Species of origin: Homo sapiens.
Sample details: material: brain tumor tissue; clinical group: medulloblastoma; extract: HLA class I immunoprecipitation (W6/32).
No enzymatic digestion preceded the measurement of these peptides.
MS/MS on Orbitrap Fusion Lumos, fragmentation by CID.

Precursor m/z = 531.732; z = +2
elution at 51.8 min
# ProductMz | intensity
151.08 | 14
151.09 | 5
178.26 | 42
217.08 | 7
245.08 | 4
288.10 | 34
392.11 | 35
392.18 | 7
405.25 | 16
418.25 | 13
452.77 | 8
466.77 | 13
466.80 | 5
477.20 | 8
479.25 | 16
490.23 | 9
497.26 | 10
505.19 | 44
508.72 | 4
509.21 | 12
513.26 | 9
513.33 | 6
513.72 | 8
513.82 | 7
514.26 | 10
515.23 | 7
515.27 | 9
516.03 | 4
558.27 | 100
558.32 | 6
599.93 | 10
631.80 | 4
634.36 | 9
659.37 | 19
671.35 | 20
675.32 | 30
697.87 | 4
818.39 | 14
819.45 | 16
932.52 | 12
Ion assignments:
- 558.27: y5
- 671.35: y6 +L
- 818.39: y7 +M[Oxidation]
- 245.08: b2 +DE
- 392.11: b3 +M[Oxidation]
- 505.19: b4 +L
- 217.08: a2
- 477.20: a4
Proposed peptides:
  DEM[Oxidation]LPGTHF (fairly high, 90%)
PTMs: oxidation on M3
Chemical formula: C46H67N11O16S
Cleavages seen: 3 of 8
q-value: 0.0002
Protein match: 2-oxoglutarate dehydrogenase complex component E1 (OGDH, Q02218)
Organism: Homo sapiens
Measured neutral mass: 1061.449 Da